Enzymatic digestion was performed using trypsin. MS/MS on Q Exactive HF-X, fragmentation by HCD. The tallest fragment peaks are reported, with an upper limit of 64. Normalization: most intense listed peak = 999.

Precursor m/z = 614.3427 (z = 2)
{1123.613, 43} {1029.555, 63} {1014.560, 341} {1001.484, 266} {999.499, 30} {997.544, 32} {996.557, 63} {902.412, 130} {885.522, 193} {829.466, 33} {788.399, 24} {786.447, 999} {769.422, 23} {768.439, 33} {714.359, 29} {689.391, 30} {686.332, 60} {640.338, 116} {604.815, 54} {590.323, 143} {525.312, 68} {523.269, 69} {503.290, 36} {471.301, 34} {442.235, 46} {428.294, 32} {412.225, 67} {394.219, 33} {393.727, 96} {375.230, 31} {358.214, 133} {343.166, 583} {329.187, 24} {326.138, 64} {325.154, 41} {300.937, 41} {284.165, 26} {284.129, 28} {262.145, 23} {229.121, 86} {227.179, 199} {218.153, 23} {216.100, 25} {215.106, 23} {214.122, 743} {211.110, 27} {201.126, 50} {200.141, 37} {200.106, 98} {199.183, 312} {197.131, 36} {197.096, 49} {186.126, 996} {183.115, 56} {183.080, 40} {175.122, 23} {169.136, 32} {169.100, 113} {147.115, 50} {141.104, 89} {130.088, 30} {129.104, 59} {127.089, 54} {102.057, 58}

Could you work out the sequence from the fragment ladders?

Since the precursor at m/z 614.3427 has charge 2+, its neutral mass is 1226.671 Da.

y series, C-terminal end first, starting from the mass of water plus a proton (19.018):
y1 147.115: +128.097 = K
y2 262.145: +115.030 = D
y3 375.230: +113.085 = L/I
y4 503.290: +128.060 = Q
y5 590.323: +87.033 = S
y6 689.391: +99.068 = V
y7 786.447: +97.056 = P
y8 885.522: +99.075 = V
y9 1014.560: +129.038 = E
Subtract the last y ion from the whole peptide (MH+): 213.12 = tentatively G + R, or N + V, order unknown

b series, reading in from the N-terminus, initial value a proton (1.007):
b2 214.122: +213.115 = tentatively G + R, or N + V, order unknown
b3 343.166: +129.044 = E
b4 442.235: +99.069 = V

From these steps alone: <gap 213.115>EVPVSQLDK. Read L as L or I.

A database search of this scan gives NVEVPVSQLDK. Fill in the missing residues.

213.115: NV, 213.111 by calculation
Whole peptide: calculated 1226.651 Da, measured 1226.671.

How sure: 99%
Fragment assignments: immonium E at 102.057 | y1-H2O at 129.104 | y1-NH3 at 130.088 | y1 at 147.115 | VP-CO internal at 169.136 | a2 at 186.126 | b2-NH3 at 197.096 | VP internal at 197.131 | VE-CO internal at 201.126 | VE-H2O internal at 211.110 | b2 at 214.122 | SQ internal at 216.100 | VE internal at 229.121 | y2 at 262.145 | PVS internal at 284.165 | b3-H2O at 325.154 | b3-NH3 at 326.138 | SQL internal at 329.187 | b3 at 343.166 | y3 at 375.230 | y7++ at 393.727 | PVSQ internal at 412.225 | b4 at 442.235 | y4 at 503.290 | PVSQL internal at 525.312 | y5 at 590.323 | PVSQLD internal at 640.338 | y6 at 689.391 | y7-H2O at 768.439 | y7-NH3 at 769.422 | y7 at 786.447 | y8 at 885.522 | y9-H2O at 996.557 | y9-NH3 at 997.544 | y9 at 1014.560